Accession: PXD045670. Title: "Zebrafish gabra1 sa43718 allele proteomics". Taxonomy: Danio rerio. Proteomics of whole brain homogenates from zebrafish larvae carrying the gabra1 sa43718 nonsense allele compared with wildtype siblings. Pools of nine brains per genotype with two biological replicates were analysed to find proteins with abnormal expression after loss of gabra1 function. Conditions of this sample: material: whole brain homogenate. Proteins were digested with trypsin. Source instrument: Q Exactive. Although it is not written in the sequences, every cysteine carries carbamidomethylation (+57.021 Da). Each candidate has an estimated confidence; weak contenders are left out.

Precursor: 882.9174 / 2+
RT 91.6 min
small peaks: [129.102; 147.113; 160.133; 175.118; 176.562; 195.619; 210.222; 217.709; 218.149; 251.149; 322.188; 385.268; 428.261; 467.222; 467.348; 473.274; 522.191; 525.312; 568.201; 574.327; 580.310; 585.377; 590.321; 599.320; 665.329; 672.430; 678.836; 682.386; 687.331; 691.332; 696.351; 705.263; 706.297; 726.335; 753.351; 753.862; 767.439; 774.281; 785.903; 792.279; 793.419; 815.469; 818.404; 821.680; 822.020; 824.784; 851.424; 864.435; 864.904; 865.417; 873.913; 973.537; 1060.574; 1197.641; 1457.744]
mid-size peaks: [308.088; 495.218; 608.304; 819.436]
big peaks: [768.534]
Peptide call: EEDGHHSGTAGLGGTAIR
Conf.: fairly high, 90%
Formula: C71H113N25O28
Theoretical neutral mass: 1763.8187 Da
Protein match: Cell cycle control protein (tmem30ab, A0A8M1PEQ2)
Taxon: Danio rerio
Precursor neutral mass: 1763.820 Da
Order taken from the database: G4-H5, G8-T9, A10-L12, G13-I17
Peak assignments: [(175.12, "y1"), (574.33, "y6"), (815.47, "y9"), (973.54, "y11"), (1060.57, "y12"), (1197.64, "y13"), (599.32, "y13^2"), (696.35, "y15^2"), (753.86, "y16^2"), (818.40, "y17^2"), (568.20, "b5"), (705.26, "b6"), (792.28, "b7"), (590.32, "y13-H2O^2"), (774.28, "b7-H2O"), (873.91, "prec-H2O^2")]